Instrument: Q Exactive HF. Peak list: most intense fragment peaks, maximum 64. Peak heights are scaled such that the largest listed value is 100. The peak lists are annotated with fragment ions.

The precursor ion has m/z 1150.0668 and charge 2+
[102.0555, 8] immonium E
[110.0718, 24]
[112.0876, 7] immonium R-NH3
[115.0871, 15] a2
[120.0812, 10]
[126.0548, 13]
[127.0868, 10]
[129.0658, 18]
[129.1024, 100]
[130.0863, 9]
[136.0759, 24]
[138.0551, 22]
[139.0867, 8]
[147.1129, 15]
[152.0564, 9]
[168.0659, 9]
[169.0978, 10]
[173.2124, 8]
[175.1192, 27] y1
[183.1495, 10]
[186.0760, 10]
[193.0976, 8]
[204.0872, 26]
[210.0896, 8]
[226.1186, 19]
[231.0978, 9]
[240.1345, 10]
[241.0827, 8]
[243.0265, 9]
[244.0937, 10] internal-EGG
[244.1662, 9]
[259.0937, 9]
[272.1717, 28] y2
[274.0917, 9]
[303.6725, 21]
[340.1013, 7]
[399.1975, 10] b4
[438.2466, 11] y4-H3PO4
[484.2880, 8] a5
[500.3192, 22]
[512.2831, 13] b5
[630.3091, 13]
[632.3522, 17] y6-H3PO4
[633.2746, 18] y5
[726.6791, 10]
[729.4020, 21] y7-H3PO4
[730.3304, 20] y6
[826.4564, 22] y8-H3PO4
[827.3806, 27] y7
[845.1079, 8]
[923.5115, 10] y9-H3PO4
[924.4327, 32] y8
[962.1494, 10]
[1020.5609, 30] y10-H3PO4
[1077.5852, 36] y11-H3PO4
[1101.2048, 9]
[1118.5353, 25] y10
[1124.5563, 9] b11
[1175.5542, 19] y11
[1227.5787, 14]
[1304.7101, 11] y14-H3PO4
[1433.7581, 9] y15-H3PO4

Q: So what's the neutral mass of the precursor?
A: Result 2298.119 Da; calc: (m/z − 1.00728) × 2.

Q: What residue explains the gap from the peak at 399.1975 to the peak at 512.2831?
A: The gap is 113.0856, which matches leucine or isoleucine (L/I), residue mass 113.0841.

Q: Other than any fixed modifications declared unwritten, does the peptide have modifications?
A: Yes. On the peptide: phosphorylation on S20.

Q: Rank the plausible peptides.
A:
#1 AAQQLQQEGGLGPPPPPPPS(+79.97)PR, probability 99%

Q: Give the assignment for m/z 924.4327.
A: The peak at m/z 924.4327 is y8: the last 8 residues (PPPPPSPR), charge 1+.

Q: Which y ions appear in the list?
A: y1, y2, y5, y6, y7, y8, y10 and y11.

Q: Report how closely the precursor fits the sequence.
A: Calc. m/z 1150.0652, error +1.4 ppm.